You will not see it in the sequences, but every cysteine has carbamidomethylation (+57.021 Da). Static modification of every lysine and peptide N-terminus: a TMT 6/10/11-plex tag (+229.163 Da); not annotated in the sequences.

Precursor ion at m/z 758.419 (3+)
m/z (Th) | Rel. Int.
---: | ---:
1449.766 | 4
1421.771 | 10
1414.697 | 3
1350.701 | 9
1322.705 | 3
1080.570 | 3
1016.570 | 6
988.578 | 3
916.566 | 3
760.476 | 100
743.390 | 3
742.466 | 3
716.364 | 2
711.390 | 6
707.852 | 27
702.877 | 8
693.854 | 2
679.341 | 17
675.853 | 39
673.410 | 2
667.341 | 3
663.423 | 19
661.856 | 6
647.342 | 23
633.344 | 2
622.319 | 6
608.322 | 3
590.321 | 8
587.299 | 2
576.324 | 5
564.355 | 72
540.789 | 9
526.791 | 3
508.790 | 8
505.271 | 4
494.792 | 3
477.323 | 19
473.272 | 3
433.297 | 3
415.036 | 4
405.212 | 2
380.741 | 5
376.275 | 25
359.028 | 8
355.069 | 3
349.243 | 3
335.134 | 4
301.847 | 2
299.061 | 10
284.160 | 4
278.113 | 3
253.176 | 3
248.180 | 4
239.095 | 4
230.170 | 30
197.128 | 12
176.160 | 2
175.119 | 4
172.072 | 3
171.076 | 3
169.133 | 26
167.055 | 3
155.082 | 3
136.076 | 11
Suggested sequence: FRM(ox)EVTAYNGVPVSTK (prob. 0.99)
Mods: oxidation on M3
Theoretical neutral mass: 2272.2291 Da
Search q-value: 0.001
From protein: Hemocyanin type 1 (A0A7R6RYX0)
Precursor neutral mass: 2272.235 Da
Peak labels: Y immonium = 136.076, int VP-CO = 169.133, int NG = 172.072, int VP = 197.128, cleaved tag = 230.170, int YN = 278.113, int PVS = 284.160, int YNG = 335.134, a1 = 349.243, y1 = 376.275, y5++ = 380.741, b4++ = 405.212, y2 = 477.323, b6++ = 505.271, b7++ = 540.789, y3 = 564.355, b8++ = 622.319, y4 = 663.423, b9++ = 679.341, b10++ = 707.852, y5-H2O = 742.466, y5 = 760.476, y7 = 916.566, b7-CH4SO = 1016.570, b7 = 1080.570, b10-CH4SO = 1350.701, b10 = 1414.697, b11-CH4SO = 1449.766

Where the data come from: The sample analysed here came from Haliotis discus hannai. Sample conditions: run type: fraction series; material: cerebral ganglion; time of day: 00:00 (group D) and 12:00 (group L) mixed in TMT set. The digesting enzyme was trypsin. Tandem mass spectra were obtained on LTQ FT by means of HCD fragmentation.